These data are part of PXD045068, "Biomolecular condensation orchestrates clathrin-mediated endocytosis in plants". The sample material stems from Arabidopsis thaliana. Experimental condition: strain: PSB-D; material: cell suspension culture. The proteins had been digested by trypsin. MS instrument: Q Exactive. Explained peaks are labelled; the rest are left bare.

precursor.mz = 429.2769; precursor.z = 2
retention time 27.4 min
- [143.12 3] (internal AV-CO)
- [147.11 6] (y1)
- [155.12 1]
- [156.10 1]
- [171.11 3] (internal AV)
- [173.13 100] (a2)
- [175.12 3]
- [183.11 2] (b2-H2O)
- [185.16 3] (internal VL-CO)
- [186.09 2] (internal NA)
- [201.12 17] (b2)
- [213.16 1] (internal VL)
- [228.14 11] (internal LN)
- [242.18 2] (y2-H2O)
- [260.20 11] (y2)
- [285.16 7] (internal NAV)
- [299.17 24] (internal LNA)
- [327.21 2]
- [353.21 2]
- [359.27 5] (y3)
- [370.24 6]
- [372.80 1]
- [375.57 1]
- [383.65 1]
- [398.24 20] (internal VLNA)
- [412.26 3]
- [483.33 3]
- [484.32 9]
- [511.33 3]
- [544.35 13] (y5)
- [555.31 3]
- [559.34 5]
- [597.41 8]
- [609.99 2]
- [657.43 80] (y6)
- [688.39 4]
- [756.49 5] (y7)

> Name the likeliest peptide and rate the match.
TVLNAVIK
Certainty: confident, 99%
Close rivals: none found

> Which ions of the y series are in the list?
y1, y2, y3, y5, y6 and y7.

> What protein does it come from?
Eukaryotic translation initiation factor isoform 4G-2 (EIF(ISO)4G2, O82233), residues 714 to 721; number of other genes with the same peptide: 2.

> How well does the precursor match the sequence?
Theoretical m/z = 429.2764, thus error = +1.2 ppm.